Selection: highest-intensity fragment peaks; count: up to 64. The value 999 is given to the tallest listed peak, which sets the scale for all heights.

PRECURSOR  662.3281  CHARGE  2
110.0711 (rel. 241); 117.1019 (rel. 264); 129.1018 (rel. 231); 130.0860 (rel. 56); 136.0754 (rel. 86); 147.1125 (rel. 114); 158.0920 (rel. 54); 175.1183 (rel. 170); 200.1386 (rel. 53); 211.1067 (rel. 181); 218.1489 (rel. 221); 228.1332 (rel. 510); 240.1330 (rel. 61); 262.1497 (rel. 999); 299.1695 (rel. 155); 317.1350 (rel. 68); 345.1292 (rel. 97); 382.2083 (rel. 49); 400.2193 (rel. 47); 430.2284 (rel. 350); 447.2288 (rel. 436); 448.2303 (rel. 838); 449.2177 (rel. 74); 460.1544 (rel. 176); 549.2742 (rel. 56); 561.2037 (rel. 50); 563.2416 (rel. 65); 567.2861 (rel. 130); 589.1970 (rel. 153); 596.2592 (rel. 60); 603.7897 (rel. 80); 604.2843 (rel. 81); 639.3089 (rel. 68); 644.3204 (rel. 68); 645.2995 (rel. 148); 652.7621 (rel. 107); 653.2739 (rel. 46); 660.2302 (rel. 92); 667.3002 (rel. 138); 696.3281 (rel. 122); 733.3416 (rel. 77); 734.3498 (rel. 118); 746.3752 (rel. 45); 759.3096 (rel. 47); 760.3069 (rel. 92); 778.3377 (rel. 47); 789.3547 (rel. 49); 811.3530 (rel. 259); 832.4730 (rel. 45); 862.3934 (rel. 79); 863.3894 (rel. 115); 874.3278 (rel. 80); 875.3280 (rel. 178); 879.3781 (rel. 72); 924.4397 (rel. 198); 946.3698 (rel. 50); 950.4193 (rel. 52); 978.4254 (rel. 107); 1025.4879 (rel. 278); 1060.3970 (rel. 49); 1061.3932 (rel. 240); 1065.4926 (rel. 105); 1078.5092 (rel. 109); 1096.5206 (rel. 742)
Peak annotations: y1 = 147.11; y2 = 218.15; y4 = 430.23; y5 = 567.29; y6 = 696.33; y7 = 811.35; y8 = 924.44; y9 = 1025.49; y10 = 1096.52; b2 = 228.13; b3 = 299.17; b4 = 400.22; y1-H2O = 129.10; y1-NH3 = 130.09; y5-H2O = 549.27; y10-H2O = 1078.51; y11-H2O 2+ = 603.79; y11-NH3 2+ = 604.28; b2-NH3 = 211.11; b4-H2O = 382.21; a2 = 200.14; Imm-H = 110.07
Matches:
#1 VQATIDEHPDAK (0.99)
Mods: none
Chemical formula: C56H90N16O21
Cleavages seen: 9 of 11
Protein match: Aminotransferase, class V (VC_0392, Q9KUW7)
Organism: Vibrio cholerae

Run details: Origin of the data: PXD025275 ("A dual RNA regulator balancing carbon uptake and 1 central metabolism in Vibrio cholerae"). Biological source: Vibrio cholerae O1 biovar El Tor str. N16961. Sample details: material: cell lysate immunoprecipitate; genotype: wild type with SPA-tagged vcdP over-expression plasmid; treatment: anti-FLAG pull-down; medium: LB; time: mid-log phase. Digestion of the proteins employed trypsin. Acquisition details: instrument Q Exactive Plus, fragmentation HCD.